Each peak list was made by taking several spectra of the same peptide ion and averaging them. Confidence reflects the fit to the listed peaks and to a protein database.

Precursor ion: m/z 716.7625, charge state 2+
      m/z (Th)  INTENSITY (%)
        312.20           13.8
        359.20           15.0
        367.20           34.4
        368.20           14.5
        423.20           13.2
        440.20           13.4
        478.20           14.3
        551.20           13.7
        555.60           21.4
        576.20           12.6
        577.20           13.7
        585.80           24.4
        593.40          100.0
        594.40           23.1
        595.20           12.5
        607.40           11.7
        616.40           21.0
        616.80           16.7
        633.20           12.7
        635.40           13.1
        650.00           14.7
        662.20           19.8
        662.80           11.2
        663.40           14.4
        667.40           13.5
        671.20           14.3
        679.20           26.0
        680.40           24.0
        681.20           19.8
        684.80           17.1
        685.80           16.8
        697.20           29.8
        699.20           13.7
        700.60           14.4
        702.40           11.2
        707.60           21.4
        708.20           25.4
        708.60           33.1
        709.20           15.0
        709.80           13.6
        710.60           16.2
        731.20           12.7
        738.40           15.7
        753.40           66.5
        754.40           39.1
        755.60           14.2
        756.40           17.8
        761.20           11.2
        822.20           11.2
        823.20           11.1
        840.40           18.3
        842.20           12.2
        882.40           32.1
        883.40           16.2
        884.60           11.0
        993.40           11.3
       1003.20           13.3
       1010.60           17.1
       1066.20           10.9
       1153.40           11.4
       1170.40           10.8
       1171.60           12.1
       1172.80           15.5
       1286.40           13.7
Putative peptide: M[Oxidation]DC[Carbamidomethyl]QEC[Carbamidomethyl]PEGYK, very strong, 99%
Mods: oxidation on M1, carbamidomethylation on C3 and carbamidomethylation on C6 | Chemical formula: C56H85N15O23S3 | Share of listed intensity explained: 37% | Cleavages seen: 7 of 10
Matched peaks: 593.40 [y5], 753.40 [y6], 754.40 [y6 M+1], 367.20 [y3], 882.40 [y7], 585.80 [y9++], 594.40 [y5 M+1], 662.20 [b5-H2O], 840.40 [b6], 1010.60 [y8], 883.40 [y7 M+1], 1286.40 [b10], 551.20 [b4], 423.20 [b3], 1170.40 [y9]

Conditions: The sample is from Danio rerio. MS2 fragmentation method: CID. Expect fragment mass errors of up to 0.5 m/z.